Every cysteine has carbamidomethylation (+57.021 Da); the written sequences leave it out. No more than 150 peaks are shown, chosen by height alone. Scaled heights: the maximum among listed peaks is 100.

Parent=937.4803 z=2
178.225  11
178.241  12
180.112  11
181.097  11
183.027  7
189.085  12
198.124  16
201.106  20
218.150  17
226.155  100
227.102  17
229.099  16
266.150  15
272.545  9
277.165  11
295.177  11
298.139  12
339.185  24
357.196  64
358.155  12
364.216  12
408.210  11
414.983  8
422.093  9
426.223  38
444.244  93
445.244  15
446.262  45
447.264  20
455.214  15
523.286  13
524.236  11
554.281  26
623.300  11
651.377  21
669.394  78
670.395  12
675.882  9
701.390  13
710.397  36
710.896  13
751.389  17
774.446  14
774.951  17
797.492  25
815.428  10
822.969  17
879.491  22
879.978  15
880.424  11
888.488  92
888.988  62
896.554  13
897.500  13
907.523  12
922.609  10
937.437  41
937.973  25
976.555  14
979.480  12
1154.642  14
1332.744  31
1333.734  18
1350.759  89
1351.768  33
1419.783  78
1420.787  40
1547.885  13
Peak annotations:
a2: 201.106
y2: 218.150
internal PK: 226.155
internal PE: 227.102
b2: 229.099
internal PEA: 298.139
b3-H2O: 339.185
b3: 357.196
y4: 444.244
y4 13C: 445.244
internal PVEE: 455.214
internal PKPEA: 523.286
internal PVEEV: 554.281
y6-H2O: 651.377
y6: 669.394
y6 13C: 670.395
y12^2: 675.882
y13-H3PO4^2: 710.397
y13-H3PO4^2 13C: 710.896
y14-H3PO4^2: 774.446
y14-H3PO4^2 13C: 774.951
y7: 797.492
b15-H3PO4^2: 815.428
y15-H3PO4^2: 822.969
b8-H3PO4: 880.424
parent-H3PO4^2: 888.488
parent-H3PO4^2 13C: 888.988
y8: 896.554
b9-H3PO4: 979.480
y10: 1154.642
b12-H3PO4: 1332.744
y12: 1350.759
y12 13C: 1351.768
y13-H3PO4: 1419.783
y13-H3PO4 13C: 1420.787
y14-H3PO4: 1547.885
Proposed peptide: MPKS[Phospho]PVEEVKPKPEAK - firm, 99%
PTMs: phosphorylation on S4; Chemical formula: C80H137N20O27PS; Error: +2.1 ppm; Share of listed intensity explained: 70%; Bonds covered: 9 of 15; Source protein: Neurofilament medium polypeptide (Nefm, P08553); Protein positions: 607-622; Measured neutral mass: 1872.946 Da; Stretches of unproven order: M1-P2, P5-V6, P11-K12, P13-E14, A15-K16

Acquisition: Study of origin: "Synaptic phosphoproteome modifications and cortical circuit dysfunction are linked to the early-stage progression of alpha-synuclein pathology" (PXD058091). This sample is of Mus musculus origin. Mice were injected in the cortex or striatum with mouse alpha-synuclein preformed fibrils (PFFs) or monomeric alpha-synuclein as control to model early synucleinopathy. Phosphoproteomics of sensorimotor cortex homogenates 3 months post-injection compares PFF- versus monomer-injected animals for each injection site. Sample details: strain: C57; material: sensorimotor cortex homogenate; treatment: alpha-synuclein preformed fibrils; time: 3 months post-injection; extract: phosphopeptide enrichment (PolyMAC). Peptides were generated by digestion with trypsin. Which instrument and fragmentation? Orbitrap Fusion Lumos and HCD.